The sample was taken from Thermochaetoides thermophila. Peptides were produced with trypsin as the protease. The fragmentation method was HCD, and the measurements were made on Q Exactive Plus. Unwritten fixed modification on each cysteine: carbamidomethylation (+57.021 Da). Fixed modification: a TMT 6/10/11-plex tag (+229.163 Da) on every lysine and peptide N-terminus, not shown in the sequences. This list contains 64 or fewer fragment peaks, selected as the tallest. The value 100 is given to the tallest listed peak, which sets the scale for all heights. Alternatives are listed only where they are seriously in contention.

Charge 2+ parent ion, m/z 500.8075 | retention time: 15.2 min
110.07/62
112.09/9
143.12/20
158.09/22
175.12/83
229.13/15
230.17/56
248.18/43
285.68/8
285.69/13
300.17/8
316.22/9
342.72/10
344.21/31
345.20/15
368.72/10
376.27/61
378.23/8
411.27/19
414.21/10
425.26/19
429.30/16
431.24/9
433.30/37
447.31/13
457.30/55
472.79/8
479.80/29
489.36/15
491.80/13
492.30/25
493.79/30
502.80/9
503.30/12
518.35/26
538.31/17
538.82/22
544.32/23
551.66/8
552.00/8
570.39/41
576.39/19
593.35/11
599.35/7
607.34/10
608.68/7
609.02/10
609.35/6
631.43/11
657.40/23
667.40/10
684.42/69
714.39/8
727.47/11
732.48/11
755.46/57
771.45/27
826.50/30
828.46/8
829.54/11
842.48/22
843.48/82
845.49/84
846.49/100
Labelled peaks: 175.12 -> y1 +R | 431.24 -> y4 +NAA | 544.32 -> y5 +L | 657.40 -> y6 +I | 344.21 -> b1 +N | 457.30 -> b2 +I | 570.39 -> b3 +L | 684.42 -> b4 +N | 755.46 -> b5 +A | 826.50 -> b6 +A | 158.09 -> y1-NH3 | 229.13 -> y2-NH3 | 300.17 -> y3-NH3 | 414.21 -> y4-NH3 | 667.40 -> b4-NH3 | 316.22 -> a1 | 429.30 -> a2 | 727.47 -> a5 | 491.80 -> prec-H2O 2+ | 492.30 -> prec-NH3 2+ | 112.09 -> immonium R-NH3 | 230.17 -> intact tag
Rank 1: NILNAAR [0.99]
Molecular formula: C40[13C]4H78N13[15N]O12 | Calculated mass: 999.6028 Da | Intensity explained: 40% | Backbone bonds with an ion: 6 of 6 | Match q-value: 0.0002 | Precursor neutral mass: 999.600 Da